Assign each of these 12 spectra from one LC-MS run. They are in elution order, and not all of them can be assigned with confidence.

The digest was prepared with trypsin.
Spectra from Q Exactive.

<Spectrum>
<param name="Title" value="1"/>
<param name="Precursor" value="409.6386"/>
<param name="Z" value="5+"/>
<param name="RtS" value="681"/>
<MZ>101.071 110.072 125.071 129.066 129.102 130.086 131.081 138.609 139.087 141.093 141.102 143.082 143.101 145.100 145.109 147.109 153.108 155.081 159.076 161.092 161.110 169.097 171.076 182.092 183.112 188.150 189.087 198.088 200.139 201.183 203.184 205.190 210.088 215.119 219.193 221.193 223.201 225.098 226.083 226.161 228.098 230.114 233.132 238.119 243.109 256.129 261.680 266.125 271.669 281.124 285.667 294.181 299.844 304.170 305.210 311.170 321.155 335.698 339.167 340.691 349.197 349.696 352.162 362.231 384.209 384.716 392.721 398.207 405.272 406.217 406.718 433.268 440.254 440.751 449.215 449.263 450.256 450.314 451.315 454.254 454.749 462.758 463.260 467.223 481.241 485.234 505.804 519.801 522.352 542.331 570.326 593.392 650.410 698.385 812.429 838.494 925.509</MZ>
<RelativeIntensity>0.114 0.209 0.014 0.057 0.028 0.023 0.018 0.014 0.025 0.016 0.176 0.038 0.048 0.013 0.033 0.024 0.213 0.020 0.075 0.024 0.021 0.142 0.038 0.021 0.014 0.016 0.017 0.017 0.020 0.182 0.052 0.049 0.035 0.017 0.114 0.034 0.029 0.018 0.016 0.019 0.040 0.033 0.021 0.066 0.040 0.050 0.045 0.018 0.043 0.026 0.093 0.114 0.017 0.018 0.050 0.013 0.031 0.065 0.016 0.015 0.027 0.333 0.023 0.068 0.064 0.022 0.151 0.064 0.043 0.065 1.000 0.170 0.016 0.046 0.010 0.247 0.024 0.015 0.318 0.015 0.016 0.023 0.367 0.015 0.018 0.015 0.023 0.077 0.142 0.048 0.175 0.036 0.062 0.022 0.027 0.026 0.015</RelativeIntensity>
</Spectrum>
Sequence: (itraq8)-GAHQNIIPASTGAAK(itraq8) (secure, 99%)
Chemical formula: C75[13C]14H150N26[15N]2O26
Matched peaks: b5++ 406.718, b6++ 463.260, b4++ 349.696, y1+ 451.315, H immonium 110.072, int. PA-CO 141.102, b3+ 570.326, b2+ 433.268, int. PA 169.097, y2+ 522.352, Q immonium 101.071, b3++ 285.667, b7++ 519.801, int. AS 159.076, b1+ 362.231, int. PAS-H2O 238.119, b5-NH3++ 398.207, y4+ 650.410, int. GA 129.066, whole tag 305.210, int. PAS 256.129, a3+ 542.331, y2++ 261.680, a2+ 405.272, int. QN 243.109, int. AA 143.082, int. ST-H2O 171.076, y3+ 593.392, int. TGA 230.114, b5+ 812.429, y6+ 838.494, int. ST-CO 161.092, b4+ 698.385, y1++ 226.161, int. AS-CO 131.081, int. HQ 266.125, int. ST 189.087, b6-NH3++ 454.749, b6-H2O++ 454.254, b6+ 925.509, b4-H2O++ 340.691, int. PASTGA 485.234

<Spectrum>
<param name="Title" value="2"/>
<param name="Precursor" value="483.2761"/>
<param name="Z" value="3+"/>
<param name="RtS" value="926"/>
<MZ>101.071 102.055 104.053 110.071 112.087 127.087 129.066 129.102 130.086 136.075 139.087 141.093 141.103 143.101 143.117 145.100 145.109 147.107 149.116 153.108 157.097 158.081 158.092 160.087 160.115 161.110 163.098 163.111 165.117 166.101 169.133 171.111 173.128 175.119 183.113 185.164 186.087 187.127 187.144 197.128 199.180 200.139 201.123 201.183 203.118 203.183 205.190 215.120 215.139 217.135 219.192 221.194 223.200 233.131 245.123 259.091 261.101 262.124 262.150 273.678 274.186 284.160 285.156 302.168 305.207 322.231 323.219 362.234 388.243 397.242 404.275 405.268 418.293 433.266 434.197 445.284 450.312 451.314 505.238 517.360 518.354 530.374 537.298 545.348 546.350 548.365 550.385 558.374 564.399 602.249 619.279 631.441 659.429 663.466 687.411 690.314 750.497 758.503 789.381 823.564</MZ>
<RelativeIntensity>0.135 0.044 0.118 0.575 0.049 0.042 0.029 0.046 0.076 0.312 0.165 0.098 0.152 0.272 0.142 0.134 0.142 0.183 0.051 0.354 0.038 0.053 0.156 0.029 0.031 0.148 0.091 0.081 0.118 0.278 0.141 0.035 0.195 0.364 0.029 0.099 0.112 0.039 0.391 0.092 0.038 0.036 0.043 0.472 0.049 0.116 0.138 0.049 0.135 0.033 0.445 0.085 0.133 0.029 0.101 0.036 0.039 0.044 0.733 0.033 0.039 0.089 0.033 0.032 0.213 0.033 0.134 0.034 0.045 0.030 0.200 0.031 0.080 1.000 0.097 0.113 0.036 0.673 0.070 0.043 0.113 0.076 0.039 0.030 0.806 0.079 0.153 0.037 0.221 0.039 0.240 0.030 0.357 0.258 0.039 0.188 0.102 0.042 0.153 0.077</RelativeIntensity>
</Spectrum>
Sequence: (itraq8)-QLIVANAGDSR (secure, 99%)
Chemical formula: C54[13C]7H106N19[15N]O20
Matched peaks: b1+ 433.266, b2+ 546.350, y2+ 262.150, y1+ 175.119, b3+ 659.429, y6+ 619.279, y7+ 690.314, y1-NH3+ 158.092, y8+ 789.381, Q immonium 101.071, a2+ 518.354, y2-NH3+ 245.123, y4+ 434.197, y5+ 505.238, R-NH3 immonium 112.087, b4+ 758.503, y6-NH3+ 602.249, int. VAN 285.156, a1+ 405.268, a3+ 631.441

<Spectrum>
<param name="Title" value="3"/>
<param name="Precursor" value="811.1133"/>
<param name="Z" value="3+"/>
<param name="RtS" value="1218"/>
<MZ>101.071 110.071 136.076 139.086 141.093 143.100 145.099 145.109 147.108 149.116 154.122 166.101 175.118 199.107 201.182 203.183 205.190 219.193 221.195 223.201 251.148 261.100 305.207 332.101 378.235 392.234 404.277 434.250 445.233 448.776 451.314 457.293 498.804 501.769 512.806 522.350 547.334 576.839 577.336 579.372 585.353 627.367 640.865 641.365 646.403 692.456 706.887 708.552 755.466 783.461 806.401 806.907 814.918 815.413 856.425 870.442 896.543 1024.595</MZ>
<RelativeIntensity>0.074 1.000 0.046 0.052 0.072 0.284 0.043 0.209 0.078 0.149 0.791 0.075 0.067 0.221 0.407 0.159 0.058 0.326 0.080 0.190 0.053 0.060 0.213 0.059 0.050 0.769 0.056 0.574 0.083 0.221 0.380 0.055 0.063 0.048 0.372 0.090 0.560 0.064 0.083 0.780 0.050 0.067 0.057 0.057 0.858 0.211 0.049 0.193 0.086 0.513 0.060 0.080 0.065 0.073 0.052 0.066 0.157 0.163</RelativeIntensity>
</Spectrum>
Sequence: (itraq8)-EIVHIQAGQC(cam)GNQIGAK(itraq8) (uncertain, 50%); or (itraq8)-EIVHLQAGQC(cam)GNQIGAK(itraq8) (uncertain, 50%)
Matched peaks, taking the likeliest candidate: H immonium 110.071, b3+ 646.403, y3+ 579.372, b4++ 392.234, b1+ 434.250, b2+ 547.334, b4+ 783.461, y1+ 451.314, b6++ 512.806, b5++ 448.776, y4+ 692.456, b6+ 1024.595, b5+ 896.543, y2+ 522.350, a4+ 755.466, b8++ M+1 577.336, b12++ M+1 806.907, Q immonium 101.071, b13++ 870.442, b8++ 576.839, b12++ 806.401, int. C(cam)GN 332.101, b9++ M+1 641.365, b9++ 640.865, int. HI 251.148

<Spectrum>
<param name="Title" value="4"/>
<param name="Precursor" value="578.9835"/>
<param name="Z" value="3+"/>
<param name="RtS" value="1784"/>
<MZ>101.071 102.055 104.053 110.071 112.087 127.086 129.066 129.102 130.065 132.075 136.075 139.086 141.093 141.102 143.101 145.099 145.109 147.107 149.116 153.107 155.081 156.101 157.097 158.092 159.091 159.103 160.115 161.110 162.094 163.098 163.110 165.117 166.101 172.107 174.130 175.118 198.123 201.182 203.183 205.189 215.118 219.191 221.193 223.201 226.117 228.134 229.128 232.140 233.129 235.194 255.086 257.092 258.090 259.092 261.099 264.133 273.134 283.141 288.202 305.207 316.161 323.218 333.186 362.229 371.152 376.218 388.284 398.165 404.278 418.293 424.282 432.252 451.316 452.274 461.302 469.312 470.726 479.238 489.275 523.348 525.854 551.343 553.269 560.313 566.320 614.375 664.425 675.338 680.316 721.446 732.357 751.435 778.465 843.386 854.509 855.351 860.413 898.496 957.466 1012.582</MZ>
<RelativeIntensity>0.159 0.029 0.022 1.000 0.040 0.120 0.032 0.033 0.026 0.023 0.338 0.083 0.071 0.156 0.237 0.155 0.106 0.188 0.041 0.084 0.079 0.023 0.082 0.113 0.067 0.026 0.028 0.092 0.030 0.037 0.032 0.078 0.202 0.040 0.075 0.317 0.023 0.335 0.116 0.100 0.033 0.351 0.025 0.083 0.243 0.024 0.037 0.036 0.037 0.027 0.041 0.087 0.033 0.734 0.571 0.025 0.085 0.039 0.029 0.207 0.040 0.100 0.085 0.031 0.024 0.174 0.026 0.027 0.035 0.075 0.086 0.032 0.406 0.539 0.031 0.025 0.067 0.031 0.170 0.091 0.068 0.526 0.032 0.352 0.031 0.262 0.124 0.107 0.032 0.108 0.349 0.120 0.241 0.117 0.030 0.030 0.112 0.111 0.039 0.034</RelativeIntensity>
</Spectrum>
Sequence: (itraq8)-FVIGGPQGDAGVTGR (secure, 99%)
Chemical formula: C69[13C]7H123N22[15N]O23
Matched peaks: b1+ 452.274, b2+ 551.343, y6+ 560.313, y8+ 732.357, y1+ 175.118, b5+ 778.465, whole tag 305.207, y5+ 489.275, Q immonium 101.071, b3+ 664.425, y9-NH3+ 843.386, y1-NH3+ 158.092, y9+ 860.413, b4+ 721.446, y7+ 675.338, a2+ 523.348, a1+ 424.282, y3+ 333.186, y10-NH3++ 470.726, R-NH3 immonium 112.087, y3-NH3+ 316.161, y10+ 957.466, y2+ 232.140, y2-NH3+ 215.118, y4+ 432.252, y10++ 479.238, int. PQGD 398.165, int. IGG 228.134

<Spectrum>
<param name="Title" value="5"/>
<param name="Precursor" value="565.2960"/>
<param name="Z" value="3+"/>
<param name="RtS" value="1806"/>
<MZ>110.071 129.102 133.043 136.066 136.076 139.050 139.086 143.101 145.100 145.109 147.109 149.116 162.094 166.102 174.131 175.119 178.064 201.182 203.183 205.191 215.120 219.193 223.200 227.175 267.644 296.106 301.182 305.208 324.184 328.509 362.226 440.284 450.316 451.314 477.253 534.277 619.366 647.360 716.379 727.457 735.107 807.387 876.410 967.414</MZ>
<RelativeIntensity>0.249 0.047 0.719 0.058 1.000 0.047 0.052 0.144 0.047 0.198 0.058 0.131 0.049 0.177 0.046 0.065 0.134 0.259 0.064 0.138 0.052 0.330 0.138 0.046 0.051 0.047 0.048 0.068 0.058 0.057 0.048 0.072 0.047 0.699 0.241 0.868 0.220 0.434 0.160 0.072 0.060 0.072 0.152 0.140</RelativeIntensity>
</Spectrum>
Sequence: (itraq8)-GDGLC(cam)C(cam)YLK(itraq8) (secure, 98%)
Chemical formula: C59[13C]14H120N18[15N]2O21S2
Matched peaks: Y immonium 136.076, b3+ 534.277, C(cam) immonium 133.043, y1+ 451.314, b4+ 647.360, b2+ 477.253, a4+ 619.366, b6+ 967.414, y3+ 727.457, b5+ 807.387, whole tag 305.208, b1+ 362.226

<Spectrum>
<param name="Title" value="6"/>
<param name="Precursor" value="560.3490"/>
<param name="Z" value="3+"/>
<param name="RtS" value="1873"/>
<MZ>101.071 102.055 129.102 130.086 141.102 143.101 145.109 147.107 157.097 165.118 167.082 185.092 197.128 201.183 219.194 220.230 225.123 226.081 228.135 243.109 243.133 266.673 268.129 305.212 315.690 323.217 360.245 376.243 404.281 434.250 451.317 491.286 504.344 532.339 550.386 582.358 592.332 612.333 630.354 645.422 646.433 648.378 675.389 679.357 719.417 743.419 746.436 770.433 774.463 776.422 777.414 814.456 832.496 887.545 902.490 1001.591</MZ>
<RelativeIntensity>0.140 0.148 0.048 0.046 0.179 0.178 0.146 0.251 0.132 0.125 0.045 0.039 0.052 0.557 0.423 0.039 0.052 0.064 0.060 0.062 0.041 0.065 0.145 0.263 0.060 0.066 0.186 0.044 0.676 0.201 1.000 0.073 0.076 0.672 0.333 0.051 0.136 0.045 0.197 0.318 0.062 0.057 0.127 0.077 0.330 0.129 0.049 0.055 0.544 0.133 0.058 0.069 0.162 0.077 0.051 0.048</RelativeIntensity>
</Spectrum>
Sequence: (itraq8)-VQLELNQVK(itraq8) (secure, 99%)
Chemical formula: C61[13C]14H131N19[15N]2O21
Matched peaks: y1+ 451.317, b1+ 404.281, b2+ 532.339, b4+ 774.463, y2+ 550.386, b3+ 645.422, whole tag 305.212, E immonium 102.055, Q immonium 101.071, b5+ 887.545, a2+ 504.344, b6+ 1001.591

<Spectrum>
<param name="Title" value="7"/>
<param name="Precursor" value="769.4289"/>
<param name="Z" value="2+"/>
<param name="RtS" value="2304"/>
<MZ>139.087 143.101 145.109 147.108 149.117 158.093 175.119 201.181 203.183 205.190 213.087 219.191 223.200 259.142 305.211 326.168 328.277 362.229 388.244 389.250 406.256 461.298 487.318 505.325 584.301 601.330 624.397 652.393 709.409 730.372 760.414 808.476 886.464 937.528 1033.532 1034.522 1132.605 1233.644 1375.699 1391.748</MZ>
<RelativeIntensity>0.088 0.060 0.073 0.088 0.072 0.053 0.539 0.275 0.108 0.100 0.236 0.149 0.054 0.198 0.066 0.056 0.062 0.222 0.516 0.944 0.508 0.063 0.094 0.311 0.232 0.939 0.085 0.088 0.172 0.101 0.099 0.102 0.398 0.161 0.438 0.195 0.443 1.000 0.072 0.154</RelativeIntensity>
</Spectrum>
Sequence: (itraq8)-TVFGVEPDLTR (secure, 99%)
Chemical formula: C62[13C]7H112N17[15N]O21
Matched peaks: y3+ 389.250, y5+ 601.330, y1+ 175.119, b1+ 406.256, y10+ 1132.605, y9+ 1033.532, y8+ 886.464, b2+ 505.325, int. PD 213.087, y5-NH3+ 584.301, y2-NH3+ 259.142, b4+ 709.409, b6+ 937.528, b5+ 808.476, y6+ 730.372, parent-H2O++ 760.414, b2-H2O+ 487.318, b3+ 652.393, a3+ 624.397, whole tag 305.211, int. VEP 326.168, y1-NH3+ 158.093

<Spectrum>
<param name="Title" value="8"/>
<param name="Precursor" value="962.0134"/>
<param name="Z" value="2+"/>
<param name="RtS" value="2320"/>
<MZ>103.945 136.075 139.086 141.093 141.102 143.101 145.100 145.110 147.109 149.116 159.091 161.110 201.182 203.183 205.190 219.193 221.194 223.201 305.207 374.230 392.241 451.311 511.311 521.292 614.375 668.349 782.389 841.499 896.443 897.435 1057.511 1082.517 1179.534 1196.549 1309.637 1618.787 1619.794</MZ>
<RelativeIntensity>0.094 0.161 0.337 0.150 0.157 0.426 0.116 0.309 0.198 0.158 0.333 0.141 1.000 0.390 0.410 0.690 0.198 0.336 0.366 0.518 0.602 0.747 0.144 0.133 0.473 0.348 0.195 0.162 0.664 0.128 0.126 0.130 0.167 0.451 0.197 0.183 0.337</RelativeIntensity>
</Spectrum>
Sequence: (itraq8)-SFENNWNIYK(itraq8) (secure, 99%)
Chemical formula: C75[13C]14H131N21[15N]2O24
Matched peaks: y1+ 451.311, b1+ 392.241, y2+ 614.375, b7+ 1196.549, whole tag 305.207, b3+ 668.349, W immonium 159.091, b8+ 1309.637, b4+ 782.389, b7-NH3+ 1179.534, y4+ 841.499, Y immonium 136.075, a2+ 511.311, b2-H2O+ 521.292, b6+ 1082.517

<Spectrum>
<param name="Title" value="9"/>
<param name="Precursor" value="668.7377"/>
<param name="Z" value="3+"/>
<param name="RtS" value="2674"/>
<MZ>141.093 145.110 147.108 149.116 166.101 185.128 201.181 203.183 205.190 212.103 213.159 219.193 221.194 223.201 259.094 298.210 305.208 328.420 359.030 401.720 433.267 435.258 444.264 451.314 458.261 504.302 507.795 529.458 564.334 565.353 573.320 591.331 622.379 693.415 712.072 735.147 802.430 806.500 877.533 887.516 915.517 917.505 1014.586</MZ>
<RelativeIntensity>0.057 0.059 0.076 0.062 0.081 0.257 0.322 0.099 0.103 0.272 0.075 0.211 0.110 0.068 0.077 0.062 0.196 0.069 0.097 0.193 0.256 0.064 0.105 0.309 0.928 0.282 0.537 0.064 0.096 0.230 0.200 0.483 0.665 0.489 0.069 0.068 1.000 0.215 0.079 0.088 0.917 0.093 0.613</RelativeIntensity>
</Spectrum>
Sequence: (itraq8)-QASPNIVIALAGNK(itraq8) (secure, 99%)
Chemical formula: C75[13C]14H154N24[15N]2O25
Matched peaks: b5+ 802.430, b6+ 915.517, y3+ 622.379, b7+ 1014.586, y4+ 693.415, b3+ 591.331, y1+ 451.314, b2+ 504.302, int. PN 212.103, int. IA 185.128, b1+ 433.267, y2+ 565.353, y5+ 806.500, b3-H2O+ 573.320, whole tag 305.208, a6+ 887.516, y6+ 877.533, int. IV 213.159, int. IAL 298.210

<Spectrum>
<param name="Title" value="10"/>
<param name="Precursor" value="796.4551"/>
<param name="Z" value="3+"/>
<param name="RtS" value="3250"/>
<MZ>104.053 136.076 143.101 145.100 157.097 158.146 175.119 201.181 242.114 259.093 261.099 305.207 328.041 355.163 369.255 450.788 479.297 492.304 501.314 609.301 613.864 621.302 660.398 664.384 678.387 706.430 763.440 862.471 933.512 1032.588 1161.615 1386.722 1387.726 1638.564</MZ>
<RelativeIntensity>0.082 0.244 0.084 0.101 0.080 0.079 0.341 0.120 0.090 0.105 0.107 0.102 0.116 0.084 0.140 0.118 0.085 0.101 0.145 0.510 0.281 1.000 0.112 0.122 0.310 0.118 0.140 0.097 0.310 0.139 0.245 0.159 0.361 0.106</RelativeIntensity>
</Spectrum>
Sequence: (itraq8)-K(itraq8)YTPQEVAMATVTALR (secure, 99%)
Chemical formula: C92[13C]14H179N27[15N]2O30S
Matched peaks: y1+ 175.119, b6++ 678.387, y9+ 933.512, b5++ 613.864, y11+ 1161.615, Y immonium 136.076, y13+ 1386.722, b3++ 501.314, b8++ 763.440, b1++ 369.255, y10+ 1032.588, b2++ 450.788, y6+ 660.398, whole tag 305.207, b3-H2O++ 492.304, y8+ 862.471, M immonium 104.053

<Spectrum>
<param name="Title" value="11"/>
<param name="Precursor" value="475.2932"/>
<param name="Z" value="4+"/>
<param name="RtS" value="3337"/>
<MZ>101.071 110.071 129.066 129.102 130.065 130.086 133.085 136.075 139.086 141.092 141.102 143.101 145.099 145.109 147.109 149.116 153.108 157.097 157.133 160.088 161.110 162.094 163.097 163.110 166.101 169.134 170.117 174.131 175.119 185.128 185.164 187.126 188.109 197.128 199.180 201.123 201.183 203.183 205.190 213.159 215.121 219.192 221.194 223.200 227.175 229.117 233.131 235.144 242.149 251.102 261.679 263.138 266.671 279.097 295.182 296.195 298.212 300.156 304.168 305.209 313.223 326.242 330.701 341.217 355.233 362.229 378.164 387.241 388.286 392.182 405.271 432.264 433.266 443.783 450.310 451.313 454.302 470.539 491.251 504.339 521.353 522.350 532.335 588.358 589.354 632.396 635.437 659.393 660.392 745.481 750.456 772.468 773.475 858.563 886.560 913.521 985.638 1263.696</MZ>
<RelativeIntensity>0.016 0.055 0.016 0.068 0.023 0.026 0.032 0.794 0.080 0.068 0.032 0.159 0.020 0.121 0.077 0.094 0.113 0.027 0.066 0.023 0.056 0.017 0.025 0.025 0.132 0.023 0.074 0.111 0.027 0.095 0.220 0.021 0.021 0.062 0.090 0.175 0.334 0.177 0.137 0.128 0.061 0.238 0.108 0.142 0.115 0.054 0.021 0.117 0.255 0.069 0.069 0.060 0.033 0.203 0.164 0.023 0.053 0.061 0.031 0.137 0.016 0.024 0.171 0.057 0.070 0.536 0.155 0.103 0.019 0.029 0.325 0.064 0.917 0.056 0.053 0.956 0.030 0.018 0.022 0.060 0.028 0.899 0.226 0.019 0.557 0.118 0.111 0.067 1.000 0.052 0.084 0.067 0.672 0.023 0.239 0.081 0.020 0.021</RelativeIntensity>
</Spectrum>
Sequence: (itraq8)-GAVGALLVYDIAK(itraq8) (secure, 99%)
Chemical formula: C74[13C]14H148N20[15N]2O23
Matched peaks: b5+ 660.392, y1+ 451.313, b2+ 433.266, y2+ 522.350, Y immonium 136.075, b6+ 773.475, b4+ 589.354, b1+ 362.229, a2+ 405.271, int. GAL 242.149, b7+ 886.560, b3+ 532.335, int. LV-CO 185.164, int. YD 279.097, int. DI-CO 201.123, int. VYD 378.164, whole tag 305.209, int. LV 213.159, a5+ 632.396, int. VY-CO 235.144, int. LL 227.175, y3+ 635.437, int. AL 185.128, int. LL-CO 199.180, y4+ 750.456, y5+ 913.521, int. GALL 355.233, y2++ 261.679, int. YD-CO 251.102, int. VG-CO 129.102, int. AL-CO 157.133, int. VY 263.138, a3+ 504.339, int. VGAL 341.217, int. DI 229.117, int. ALL 298.212, a6+ 745.481, int. VG 157.097, int. LLV 326.242, a7+ 858.563, int. GA-CO 101.071, int. GA 129.066

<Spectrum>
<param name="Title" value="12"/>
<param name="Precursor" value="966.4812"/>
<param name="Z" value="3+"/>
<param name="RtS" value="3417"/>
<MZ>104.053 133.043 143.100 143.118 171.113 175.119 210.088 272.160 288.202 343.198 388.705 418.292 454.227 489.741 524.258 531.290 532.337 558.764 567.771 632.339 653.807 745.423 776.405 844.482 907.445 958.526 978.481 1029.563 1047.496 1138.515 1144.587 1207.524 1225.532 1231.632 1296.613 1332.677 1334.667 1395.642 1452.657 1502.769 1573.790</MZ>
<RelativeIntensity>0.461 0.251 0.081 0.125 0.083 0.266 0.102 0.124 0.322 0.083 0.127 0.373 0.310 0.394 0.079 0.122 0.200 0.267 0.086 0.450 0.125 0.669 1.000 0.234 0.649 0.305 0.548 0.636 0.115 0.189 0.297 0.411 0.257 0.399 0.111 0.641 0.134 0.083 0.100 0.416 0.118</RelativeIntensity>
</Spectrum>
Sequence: (itraq8)-LNEDMAC(cam)SVAGITSDANVLTNELR (secure, 99%)
Chemical formula: C112[13C]7H201N34[15N]O44S2
Matched peaks: b4+ 776.405, y6+ 745.423, b5+ 907.445, y12+ 1332.677, y9+ 1029.563, b6+ 978.481, M immonium 104.053, y5+ 632.339, y14+ 1502.769, b8-H2O+ 1207.524, y11+ 1231.632, b1+ 418.292, y2+ 288.202, y8+ 958.526, y10+ 1144.587, y1+ 175.119, b8+ 1225.532, C(cam) immonium 133.043, y7+ 844.482, b2+ 532.337, b7+ 1138.515, int. VA-CO 143.118, int. GIT 272.160, y4+ 531.290, y15+ 1573.790, b11+ 1452.657, b10+ 1395.642, int. AGIT 343.198, int. VA 171.113